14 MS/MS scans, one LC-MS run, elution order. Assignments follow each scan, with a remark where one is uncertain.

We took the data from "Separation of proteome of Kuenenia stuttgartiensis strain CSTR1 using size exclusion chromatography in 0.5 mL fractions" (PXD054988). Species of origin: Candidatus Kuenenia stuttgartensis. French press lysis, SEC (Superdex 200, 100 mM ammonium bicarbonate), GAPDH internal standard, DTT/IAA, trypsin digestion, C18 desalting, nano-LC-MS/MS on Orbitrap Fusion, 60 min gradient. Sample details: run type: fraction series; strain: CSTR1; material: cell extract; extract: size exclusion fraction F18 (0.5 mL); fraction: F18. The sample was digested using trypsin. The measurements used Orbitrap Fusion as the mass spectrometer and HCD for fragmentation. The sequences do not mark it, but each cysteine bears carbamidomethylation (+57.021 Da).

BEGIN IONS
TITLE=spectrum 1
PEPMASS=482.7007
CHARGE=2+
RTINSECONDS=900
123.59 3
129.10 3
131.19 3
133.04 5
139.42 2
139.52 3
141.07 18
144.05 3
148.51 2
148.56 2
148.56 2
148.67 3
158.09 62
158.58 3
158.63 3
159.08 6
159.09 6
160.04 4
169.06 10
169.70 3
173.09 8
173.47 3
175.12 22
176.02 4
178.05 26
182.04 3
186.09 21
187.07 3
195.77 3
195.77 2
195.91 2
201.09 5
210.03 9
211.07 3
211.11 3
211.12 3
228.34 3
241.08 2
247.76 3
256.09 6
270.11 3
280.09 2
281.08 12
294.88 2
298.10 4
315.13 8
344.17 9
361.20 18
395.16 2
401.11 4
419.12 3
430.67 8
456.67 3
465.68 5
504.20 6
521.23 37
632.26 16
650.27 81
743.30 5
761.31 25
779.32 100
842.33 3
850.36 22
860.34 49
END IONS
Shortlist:
1. NAEECWR (prob. 99%)
Monoisotopic mass: 963.3869 Da
Intensity explained: 67%
Bond coverage: 6 of 6
Species: Kuenenia stuttgartiensis
Observed mass: 963.387 Da
Stretches of unproven order: none
Peak annotations:
  779.32 y5
  650.27 y4
  158.09 a2
  521.23 y3
  761.31 y5-H2O
  175.12 y1
  850.36 y6
  186.09 b2
  361.20 y2
  632.26 y4-H2O
  169.06 b2-NH3
  344.17 y2-NH3
  173.09 AE-CO internal
  315.13 b3
  159.09 immonium W
  504.20 y3-NH3
  201.09 AE internal
  133.04 immonium C(cam)
  298.10 b3-NH3
  401.11 EEC-H2O internal
  419.12 EEC internal

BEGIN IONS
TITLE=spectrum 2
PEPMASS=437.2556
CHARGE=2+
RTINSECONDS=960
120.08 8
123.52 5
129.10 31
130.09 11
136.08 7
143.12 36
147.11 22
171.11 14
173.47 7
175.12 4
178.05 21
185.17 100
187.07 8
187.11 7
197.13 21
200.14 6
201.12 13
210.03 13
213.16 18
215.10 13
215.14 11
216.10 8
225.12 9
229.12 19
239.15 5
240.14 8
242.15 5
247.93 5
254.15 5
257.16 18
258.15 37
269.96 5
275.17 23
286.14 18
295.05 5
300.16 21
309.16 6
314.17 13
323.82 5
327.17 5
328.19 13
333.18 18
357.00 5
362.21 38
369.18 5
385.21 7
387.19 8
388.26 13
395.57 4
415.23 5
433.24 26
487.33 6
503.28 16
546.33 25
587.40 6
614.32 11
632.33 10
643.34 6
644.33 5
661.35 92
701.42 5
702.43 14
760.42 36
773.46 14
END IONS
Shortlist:
1. IVDLASQK (prob. 99%)
Monoisotopic mass: 872.4967 Da
Intensity explained: 61%
Bond coverage: 7 of 7
Species: Kuenenia stuttgartiensis
Observed mass: 872.497 Da
Stretches of unproven order: none
Peak annotations:
  185.17 a2
  661.35 y6
  362.21 y3
  258.15 y2-NH3
  760.42 y7
  129.10 y1-H2O
  433.24 y4
  546.33 y5
  275.17 y2
  147.11 y1
  300.16 DLA internal
  229.12 DL internal
  257.16 y2-H2O
  213.16 b2
  328.19 b3
  201.12 DL-CO internal
  215.10 VD internal
  130.09 y1-NH3
  387.19 DLAS internal
  216.10 SQ internal
  187.11 VD-CO internal
  643.34 y6-H2O
  415.23 y4-H2O
  644.33 y6-NH3
Likely co-fragmented peptide: VADVVIQK [z=2] - b2 171.11, b3 286.14, b4 385.21, y3 388.26, y4 487.33, y6 701.42

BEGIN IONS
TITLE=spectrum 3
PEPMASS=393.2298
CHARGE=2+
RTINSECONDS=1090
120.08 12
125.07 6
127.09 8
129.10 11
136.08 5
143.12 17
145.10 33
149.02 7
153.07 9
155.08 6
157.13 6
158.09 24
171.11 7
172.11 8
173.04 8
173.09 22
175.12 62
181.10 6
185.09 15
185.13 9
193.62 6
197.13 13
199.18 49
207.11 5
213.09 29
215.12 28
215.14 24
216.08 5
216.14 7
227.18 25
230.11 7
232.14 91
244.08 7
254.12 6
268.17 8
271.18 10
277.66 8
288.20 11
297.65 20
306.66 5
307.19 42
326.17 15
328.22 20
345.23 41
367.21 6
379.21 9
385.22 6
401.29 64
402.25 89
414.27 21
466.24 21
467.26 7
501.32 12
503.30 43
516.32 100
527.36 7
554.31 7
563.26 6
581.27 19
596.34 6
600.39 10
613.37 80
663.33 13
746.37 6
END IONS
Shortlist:
1. ATPDILR (prob. 99%)
Monoisotopic mass: 784.4443 Da
Intensity explained: 37%
Bond coverage: 5 of 6
Species: Kuenenia stuttgartiensis
Observed mass: 784.445 Da
Stretches of unproven order: A1-T2
Peak annotations:
  516.32 y4
  613.37 y5
  401.29 y3
  175.12 y1
  307.19 y5²⁺
  145.10 a2
  158.09 y1-NH3
  173.09 b2
  326.17 PDI internal
  288.20 y2
  271.18 y2-NH3
  596.34 y5-NH3
  155.08 b2-H2O

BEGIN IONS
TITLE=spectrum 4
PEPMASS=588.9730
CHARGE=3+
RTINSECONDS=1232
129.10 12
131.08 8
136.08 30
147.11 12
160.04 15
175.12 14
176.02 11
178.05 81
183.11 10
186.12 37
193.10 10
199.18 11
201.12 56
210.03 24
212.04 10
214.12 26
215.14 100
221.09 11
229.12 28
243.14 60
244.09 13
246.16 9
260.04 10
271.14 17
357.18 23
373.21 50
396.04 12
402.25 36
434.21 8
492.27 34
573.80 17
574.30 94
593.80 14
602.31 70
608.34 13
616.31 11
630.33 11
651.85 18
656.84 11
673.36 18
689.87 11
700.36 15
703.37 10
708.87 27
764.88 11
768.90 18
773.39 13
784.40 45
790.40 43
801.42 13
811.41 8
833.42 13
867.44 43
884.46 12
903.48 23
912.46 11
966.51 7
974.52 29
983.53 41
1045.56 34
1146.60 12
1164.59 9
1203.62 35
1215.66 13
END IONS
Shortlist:
1. VEGTYGLAAISSKDPEK (prob. 99%)
Monoisotopic mass: 1763.8941 Da
Intensity explained: 26%
Bond coverage: 11 of 16
Observed mass: 1763.897 Da
Stretches of unproven order: G3-T4, G6-L7, S12-D14, P15-E16
Peak annotations:
  201.12 a2
  373.21 y3
  790.40 y7
  1045.56 y10
  136.08 immonium Y
  974.52 y9
  229.12 b2
  903.48 y8
  768.90 y15²⁺
  833.42 y16²⁺
  1215.66 y12
  608.34 y12²⁺
  773.39 b8-H2O
  129.10 y1-H2O
  147.11 y1
  689.87 y13²⁺
  703.37 y6

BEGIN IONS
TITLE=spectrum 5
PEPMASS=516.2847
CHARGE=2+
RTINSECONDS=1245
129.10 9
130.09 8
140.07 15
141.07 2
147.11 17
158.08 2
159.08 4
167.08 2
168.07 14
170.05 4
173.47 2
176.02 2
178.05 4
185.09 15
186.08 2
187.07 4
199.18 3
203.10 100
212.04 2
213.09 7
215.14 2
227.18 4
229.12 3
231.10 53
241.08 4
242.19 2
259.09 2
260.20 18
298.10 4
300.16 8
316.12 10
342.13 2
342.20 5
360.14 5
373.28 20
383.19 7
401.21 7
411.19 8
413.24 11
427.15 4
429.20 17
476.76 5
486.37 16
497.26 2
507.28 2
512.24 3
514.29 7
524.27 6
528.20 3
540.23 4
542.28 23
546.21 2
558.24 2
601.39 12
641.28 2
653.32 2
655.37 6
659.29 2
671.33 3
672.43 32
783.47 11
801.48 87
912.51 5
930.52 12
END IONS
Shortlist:
1. TEEADILIK (prob. 99%)
Monoisotopic mass: 1030.5546 Da
Intensity explained: 76%
Bond coverage: 8 of 8
Species: Kuenenia stuttgartiensis
Observed mass: 1030.555 Da
Stretches of unproven order: none
Peak annotations:
  203.10 a2
  801.48 y7
  231.10 b2
  672.43 y6
  373.28 y3
  260.20 y2
  147.11 y1
  429.20 EADI internal
  486.37 y4
  601.39 y5
  930.52 y8
  413.24 ADIL internal
  783.47 y7-H2O
  316.12 EAD internal
  129.10 y1-H2O
  300.16 ADI internal
  130.09 y1-NH3
  213.09 b2-H2O
  360.14 b3
  342.20 DIL internal
  912.51 y8-H2O
  298.10 EAD-H2O internal
  159.08 AD-CO internal
  187.07 AD internal
  227.18 IL internal
  241.08 EE-H2O internal
  229.12 DI internal
  199.18 IL-CO internal
  528.20 b5-H2O
  259.09 EE internal
  342.13 b3-H2O
  546.21 b5
  641.28 b6-H2O
  242.19 y2-H2O
  507.28 precursor-H2O²⁺
  659.29 b6

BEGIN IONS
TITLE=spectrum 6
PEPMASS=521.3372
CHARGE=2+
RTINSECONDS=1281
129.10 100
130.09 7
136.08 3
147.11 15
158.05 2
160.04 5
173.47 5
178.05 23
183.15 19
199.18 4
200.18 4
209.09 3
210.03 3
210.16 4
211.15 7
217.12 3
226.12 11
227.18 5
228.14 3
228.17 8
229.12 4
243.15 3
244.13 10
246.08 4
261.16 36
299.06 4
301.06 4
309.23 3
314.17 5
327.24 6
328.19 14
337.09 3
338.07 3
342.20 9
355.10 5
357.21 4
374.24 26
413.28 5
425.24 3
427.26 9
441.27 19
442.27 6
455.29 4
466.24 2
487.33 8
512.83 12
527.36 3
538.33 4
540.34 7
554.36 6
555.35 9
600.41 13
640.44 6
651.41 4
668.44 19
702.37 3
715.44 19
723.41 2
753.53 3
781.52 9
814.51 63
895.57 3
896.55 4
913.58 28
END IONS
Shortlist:
1. KVVDLIINK (prob. 99%)
Monoisotopic mass: 1040.6594 Da
Intensity explained: 81%
Bond coverage: 8 of 8
Species: Kuenenia stuttgartiensis
Observed mass: 1040.660 Da
Stretches of unproven order: none
Peak annotations:
  129.10 y1-H2O
  814.51 y7
  261.16 y2
  913.58 y8
  374.24 y3
  668.44 b6
  715.44 y6
  441.27 VDLI internal
  147.11 y1
  328.19 VDL internal
  600.41 y5
  512.83 precursor-NH3²⁺
  244.13 y2-NH3
  555.35 b5
  781.52 b7
  427.26 VVDL internal
  342.20 DLI internal
  228.17 b2
  487.33 y4
  211.15 b2-NH3
  130.09 y1-NH3
  442.27 b4
  327.24 b3
  640.44 a6
  314.17 VVD internal
  227.18 LI internal
  455.29 DLII internal
  210.16 b2-H2O
  651.41 b6-NH3
  199.18 LI-CO internal
  538.33 b5-NH3
  229.12 DL internal
  200.18 a2
  357.21 y3-NH3
  896.55 y8-NH3
  309.23 b3-H2O
  228.14 IN internal
  895.57 b8
  753.53 a7
  425.24 b4-NH3
  527.36 a5
  243.15 y2-H2O

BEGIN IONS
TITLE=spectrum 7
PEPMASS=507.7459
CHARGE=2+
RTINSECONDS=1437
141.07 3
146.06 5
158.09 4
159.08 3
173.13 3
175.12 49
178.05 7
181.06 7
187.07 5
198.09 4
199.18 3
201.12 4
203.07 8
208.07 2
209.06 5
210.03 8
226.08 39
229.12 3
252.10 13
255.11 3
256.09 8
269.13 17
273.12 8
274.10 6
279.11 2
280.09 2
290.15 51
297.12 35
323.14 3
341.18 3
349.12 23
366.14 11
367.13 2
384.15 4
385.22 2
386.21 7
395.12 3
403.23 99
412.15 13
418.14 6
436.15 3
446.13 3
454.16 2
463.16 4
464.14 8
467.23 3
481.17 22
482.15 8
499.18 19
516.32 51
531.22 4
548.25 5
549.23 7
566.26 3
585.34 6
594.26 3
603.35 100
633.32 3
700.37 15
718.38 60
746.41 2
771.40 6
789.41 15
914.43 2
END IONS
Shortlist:
1. (-17.03)-QNADSLLDR (prob. 99%)
Monoisotopic mass: 1013.4778 Da
Intensity explained: 83%
Bond coverage: 7 of 8
Species: Kuenenia stuttgartiensis
Observed mass: 1013.477 Da
Stretches of unproven order: Q1-N2
Peak annotations:
  603.35 y5
  403.23 y3
  718.38 y6
  290.15 y2
  516.32 y4
  175.12 y1
  226.08 b2
  297.12 b3
  481.17 b5-H2O
  499.18 b5
  269.13 a3
  700.37 y6-H2O
  789.41 y7
  412.15 b4
  256.09 ADS-H2O internal
  203.07 DS internal
  273.12 y2-NH3
  482.15 b5-NH3
  386.21 y3-NH3
  585.34 y5-H2O
  771.40 y7-H2O
  274.10 ADS internal
  187.07 AD internal
  209.06 b2-NH3
  198.09 a2
  201.12 SL internal
  158.09 y1-NH3
  384.15 a4
  594.26 b6-H2O
  395.12 b4-NH3
  229.12 LD internal
  173.13 SL-CO internal
  159.08 AD-CO internal
  208.07 b2-H2O
  279.11 b3-H2O
  280.09 b3-NH3
  385.22 y3-H2O

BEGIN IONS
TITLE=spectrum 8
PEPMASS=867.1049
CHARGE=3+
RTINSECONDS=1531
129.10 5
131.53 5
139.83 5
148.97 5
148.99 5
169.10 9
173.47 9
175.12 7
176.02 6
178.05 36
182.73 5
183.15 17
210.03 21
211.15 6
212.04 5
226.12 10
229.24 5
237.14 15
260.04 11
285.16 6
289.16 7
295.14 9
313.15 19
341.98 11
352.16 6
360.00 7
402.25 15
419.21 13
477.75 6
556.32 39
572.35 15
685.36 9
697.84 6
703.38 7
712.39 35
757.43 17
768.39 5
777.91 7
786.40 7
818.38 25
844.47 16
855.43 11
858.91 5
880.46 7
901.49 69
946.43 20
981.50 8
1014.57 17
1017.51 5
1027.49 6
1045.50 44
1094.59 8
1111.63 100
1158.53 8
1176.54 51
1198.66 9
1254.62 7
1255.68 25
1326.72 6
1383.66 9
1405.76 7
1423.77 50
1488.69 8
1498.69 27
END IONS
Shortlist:
1. KLEDAGATCVMPAGSPIGSGQGILNR (prob. 99%)
Monoisotopic mass: 2598.2894 Da
Intensity explained: 69%
Bond coverage: 17 of 25
Species: Kuenenia stuttgartiensis
Observed mass: 2598.293 Da
Stretches of unproven order: K1-A7, G20-Q21, G22-I23
Peak annotations:
  1111.63 y11
  901.49 y9
  1176.54 b11
  1423.77 y15
  1045.50 b10
  556.32 y11²⁺
  712.39 y15²⁺
  1255.68 y13
  946.43 b9
  313.15 PAGS internal
  1014.57 y10
  183.15 PI-CO internal
  757.43 y7
  844.47 y8
  572.35 y5
  402.25 y3
  226.12 PAG internal
  1198.66 y12
  169.10 PA internal
  685.36 b7
  1488.69 b15
  1158.53 b11-H2O
  1094.59 y11-NH3
  703.38 y15-H2O²⁺
  289.16 y2
  777.91 y16²⁺
  786.40 b8
  175.12 y1
  1405.76 y15-H2O
  1326.72 y14
  211.15 PI internal
  1027.49 b10-H2O
  768.39 b8-H2O
  1017.51 a10

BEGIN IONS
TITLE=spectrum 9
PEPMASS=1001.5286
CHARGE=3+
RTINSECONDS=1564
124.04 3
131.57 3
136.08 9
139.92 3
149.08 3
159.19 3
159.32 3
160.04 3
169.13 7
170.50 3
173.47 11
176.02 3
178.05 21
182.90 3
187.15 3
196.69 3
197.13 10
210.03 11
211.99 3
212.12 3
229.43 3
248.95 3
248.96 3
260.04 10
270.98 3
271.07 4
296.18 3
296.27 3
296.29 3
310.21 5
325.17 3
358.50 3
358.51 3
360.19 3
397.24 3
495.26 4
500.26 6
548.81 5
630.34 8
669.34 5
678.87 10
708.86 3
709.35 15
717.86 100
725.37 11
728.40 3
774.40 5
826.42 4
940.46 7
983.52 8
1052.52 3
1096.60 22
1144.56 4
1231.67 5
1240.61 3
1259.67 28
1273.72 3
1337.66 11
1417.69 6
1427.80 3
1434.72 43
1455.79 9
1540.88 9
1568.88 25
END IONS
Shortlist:
1. TLTGDRPEIIYPVLPPSNVNTPQPNRN (prob. 90%)
Monoisotopic mass: 3001.5621 Da
Intensity explained: 73%
Bond coverage: 12 of 26
Species: Kuenenia stuttgartiensis
Observed mass: 3001.564 Da
Stretches of unproven order: T1-I9, S17-V19, P22-Q23, P24-N27
Peak annotations:
  717.86 y13²⁺
  1434.72 y13
  1259.67 b11
  1568.88 b14
  1096.60 b10
  709.35 y13-NH3²⁺
  725.37 y6
  1337.66 y12
  197.13 b2-H2O
  678.87 b12²⁺
  1540.88 a14
  1455.79 b13
  136.08 immonium Y
  983.52 b9
  630.34 b11²⁺
  940.46 y8
  500.26 y4
  1417.69 y13-NH3
  310.21 PVL internal
  1231.67 a11
  774.40 y14²⁺
  548.81 b10²⁺
  669.34 y12²⁺
  495.26 PPSNV internal
  826.42 y7
  360.19 YPV internal
  728.40 b13²⁺
  1427.80 a13
  708.86 y13-H2O²⁺
  187.15 a2
  1240.61 y11

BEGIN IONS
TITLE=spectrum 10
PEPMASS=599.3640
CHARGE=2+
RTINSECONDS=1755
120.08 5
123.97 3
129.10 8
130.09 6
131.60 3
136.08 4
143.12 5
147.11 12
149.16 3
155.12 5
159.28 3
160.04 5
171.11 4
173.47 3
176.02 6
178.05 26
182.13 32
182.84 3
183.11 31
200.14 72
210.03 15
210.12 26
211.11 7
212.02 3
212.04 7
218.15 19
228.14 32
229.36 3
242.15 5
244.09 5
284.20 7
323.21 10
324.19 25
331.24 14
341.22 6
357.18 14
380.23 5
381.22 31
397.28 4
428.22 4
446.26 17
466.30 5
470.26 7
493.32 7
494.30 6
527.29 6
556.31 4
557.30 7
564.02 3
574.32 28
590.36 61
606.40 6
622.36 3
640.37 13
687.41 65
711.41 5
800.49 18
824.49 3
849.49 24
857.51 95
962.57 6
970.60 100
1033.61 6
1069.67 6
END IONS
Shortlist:
1. QVLGLLQDIAK (prob. 99%)
Monoisotopic mass: 1196.7129 Da
Intensity explained: 80%
Bond coverage: 10 of 10
Species: Kuenenia stuttgartiensis
Observed mass: 1196.713 Da
Stretches of unproven order: none
Peak annotations:
  970.60 y9
  857.51 y8
  200.14 a2
  687.41 y6
  590.36 precursor-H2O²⁺
  228.14 b2
  381.22 b4-NH3
  574.32 y5
  210.12 b2-H2O
  324.19 b3-NH3
  849.49 b8-H2O
  218.15 y2
  800.49 y7
  446.26 y4
  357.18 LQD internal
  331.24 y3
  147.11 y1
  323.21 b3-H2O
  129.10 y1-H2O
  557.30 y5-NH3
  284.20 LGL internal
  211.11 b2-NH3
  493.32 b5-H2O
  470.26 LLQD internal
  1033.61 b10-H2O
  962.57 b9-H2O
  606.40 b6-H2O
  1069.67 y10
  341.22 b3
  494.30 b5-NH3
  130.09 y1-NH3
  242.15 LQ internal
  143.12 LG-CO internal
  244.09 QD internal
  380.23 b4-H2O
  397.28 LGLL internal
  171.11 LG internal
  428.22 QDIA internal
  556.31 y5-H2O

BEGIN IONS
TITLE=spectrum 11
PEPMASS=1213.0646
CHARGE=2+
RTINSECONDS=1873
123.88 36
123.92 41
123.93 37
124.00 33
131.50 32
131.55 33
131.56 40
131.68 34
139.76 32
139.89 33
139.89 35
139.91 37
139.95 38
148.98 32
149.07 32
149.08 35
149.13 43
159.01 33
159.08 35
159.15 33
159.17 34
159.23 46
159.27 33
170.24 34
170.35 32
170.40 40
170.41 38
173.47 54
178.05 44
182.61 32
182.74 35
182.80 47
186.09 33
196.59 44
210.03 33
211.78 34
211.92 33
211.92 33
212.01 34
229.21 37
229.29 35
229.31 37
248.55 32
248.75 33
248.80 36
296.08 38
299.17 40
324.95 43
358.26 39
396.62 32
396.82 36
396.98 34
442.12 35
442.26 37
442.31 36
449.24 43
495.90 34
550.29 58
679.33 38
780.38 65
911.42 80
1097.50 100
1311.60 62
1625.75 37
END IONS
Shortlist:
1. NALDESGLTNVDVWMTETGASSK (prob. 90%)
Monoisotopic mass: 2424.1115 Da
Intensity explained: 22%
Bond coverage: 10 of 22
Observed mass: 2424.115 Da
Stretches of unproven order: N1-A2, D4-L8, T9-V11, D12-V13, G19-K23
Peak annotations:
  1097.50 y10
  911.42 y9
  780.38 y8
  1311.60 y12
  550.29 y6
  449.24 y5
  299.17 b3
  679.33 y7
  1625.75 y15
  186.09 b2

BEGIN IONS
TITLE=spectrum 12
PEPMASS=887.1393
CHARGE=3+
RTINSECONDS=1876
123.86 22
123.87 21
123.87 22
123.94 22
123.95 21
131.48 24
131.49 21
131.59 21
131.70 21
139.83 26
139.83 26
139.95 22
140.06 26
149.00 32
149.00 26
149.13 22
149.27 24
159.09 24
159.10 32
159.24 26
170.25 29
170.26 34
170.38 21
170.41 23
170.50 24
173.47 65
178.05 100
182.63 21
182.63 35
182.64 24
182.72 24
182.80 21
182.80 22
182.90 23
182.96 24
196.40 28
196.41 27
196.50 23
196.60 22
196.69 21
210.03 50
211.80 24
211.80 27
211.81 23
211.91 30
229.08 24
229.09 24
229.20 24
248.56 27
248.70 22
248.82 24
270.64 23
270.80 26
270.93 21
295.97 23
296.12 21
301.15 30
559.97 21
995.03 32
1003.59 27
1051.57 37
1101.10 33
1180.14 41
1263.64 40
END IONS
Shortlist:
1. NSVSAVIISSVNPKPEEVLFECIK (prob. 60%)
Observed mass: 2658.396 Da
Peak annotations:
  1180.14 y21²⁺
  1263.64 y10
  1051.57 y18²⁺
  1101.10 y19²⁺
  995.03 y17²⁺
  301.15 b3

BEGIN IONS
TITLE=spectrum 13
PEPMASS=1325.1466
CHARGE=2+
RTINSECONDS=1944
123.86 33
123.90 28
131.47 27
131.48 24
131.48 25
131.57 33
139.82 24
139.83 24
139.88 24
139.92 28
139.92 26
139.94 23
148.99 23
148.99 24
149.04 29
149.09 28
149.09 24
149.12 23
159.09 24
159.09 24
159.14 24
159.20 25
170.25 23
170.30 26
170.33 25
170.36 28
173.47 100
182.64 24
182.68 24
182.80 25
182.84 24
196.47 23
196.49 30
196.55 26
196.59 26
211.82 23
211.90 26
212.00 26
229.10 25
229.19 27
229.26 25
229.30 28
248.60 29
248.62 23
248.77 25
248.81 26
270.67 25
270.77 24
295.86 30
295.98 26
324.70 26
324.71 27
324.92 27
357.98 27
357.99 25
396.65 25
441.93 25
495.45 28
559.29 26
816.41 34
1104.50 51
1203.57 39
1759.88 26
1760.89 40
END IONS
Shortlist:
1. GIEFVDGTAPGFAAIVGCAPDADTAVK (prob. 60%)
Observed mass: 2648.279 Da
Peak annotations:
  1104.50 y11
  1760.89 y18+i
  1203.57 y12
  816.41 y8
  1759.88 y18

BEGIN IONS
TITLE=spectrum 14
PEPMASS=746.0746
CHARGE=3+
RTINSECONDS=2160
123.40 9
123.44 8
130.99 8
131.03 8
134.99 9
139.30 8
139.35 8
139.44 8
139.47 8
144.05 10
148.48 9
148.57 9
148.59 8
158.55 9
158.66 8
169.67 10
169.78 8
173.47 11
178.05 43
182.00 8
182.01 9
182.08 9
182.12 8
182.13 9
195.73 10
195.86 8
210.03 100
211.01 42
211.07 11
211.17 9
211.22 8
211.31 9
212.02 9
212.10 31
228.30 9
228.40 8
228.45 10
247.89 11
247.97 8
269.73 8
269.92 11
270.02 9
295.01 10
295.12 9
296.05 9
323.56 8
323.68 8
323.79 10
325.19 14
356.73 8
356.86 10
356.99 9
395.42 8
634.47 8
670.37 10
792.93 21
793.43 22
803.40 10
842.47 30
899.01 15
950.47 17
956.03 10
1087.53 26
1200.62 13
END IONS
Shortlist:
1. LDPNIVSALLLHFNEINSAR (prob. 90%)
Monoisotopic mass: 2235.2012 Da
Intensity explained: 20%
Bond coverage: 8 of 19
Species: Kuenenia stuttgartiensis
Observed mass: 2235.202 Da
Stretches of unproven order: L1-P3, S7-L10, N14-R20
Peak annotations:
  842.47 y15²⁺
  1087.53 y9
  793.43 y14²⁺+i
  792.93 y14²⁺
  950.47 y8
  899.01 y16²⁺
  1200.62 y10
  803.40 y7
  956.03 y17²⁺